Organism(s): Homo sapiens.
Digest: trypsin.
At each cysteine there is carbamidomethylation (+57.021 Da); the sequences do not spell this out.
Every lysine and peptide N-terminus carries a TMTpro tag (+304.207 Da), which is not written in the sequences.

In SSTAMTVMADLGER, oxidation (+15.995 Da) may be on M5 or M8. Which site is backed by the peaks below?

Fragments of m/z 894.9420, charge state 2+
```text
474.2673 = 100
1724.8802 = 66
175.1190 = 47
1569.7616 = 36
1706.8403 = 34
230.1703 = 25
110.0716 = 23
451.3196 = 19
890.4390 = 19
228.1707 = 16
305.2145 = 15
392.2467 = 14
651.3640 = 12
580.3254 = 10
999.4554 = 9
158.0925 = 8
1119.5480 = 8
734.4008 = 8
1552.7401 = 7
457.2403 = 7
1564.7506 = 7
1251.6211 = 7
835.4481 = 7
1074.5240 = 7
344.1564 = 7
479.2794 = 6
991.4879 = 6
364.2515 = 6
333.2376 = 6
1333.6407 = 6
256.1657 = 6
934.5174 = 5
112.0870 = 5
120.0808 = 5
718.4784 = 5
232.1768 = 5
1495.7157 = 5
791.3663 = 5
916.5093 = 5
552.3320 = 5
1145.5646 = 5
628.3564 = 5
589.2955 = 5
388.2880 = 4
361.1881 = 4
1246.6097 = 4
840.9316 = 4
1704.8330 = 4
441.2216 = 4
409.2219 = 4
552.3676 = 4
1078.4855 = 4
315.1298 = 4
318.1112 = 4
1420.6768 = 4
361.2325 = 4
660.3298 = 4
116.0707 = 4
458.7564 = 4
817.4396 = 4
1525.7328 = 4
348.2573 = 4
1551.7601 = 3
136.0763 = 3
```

The modification lies on M5, hence SSTAM[+15.9949]TVMADLGER. M5, not M8, is consistent with y7 at 791.3663, y8 at 890.4390 and y9 at 991.4879.

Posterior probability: 0.99
Explained peaks:
Imm-R-NH3 112.0870
y1-NH3 158.0925
y1 175.1190
whole tag 305.2145
int. MAD 318.1112
y3-NH3 344.1564
a1 364.2515
b1 392.2467
y4-NH3 457.2403
y4 474.2673
b2 479.2794
a3 552.3320
b3 580.3254
y5 589.2955
b4 651.3640
y6 660.3298
b5-CH4SO 734.4008
y7 791.3663
b6-CH4SO 835.4481
y8 890.4390
b7-CH4SO 934.5174
y9 991.4879
y10-CH4SO 1074.5240
y11-CH4SO 1145.5646
y12-CH4SO 1246.6097
b10-CH4SO 1251.6211
y13-CH4SO 1333.6407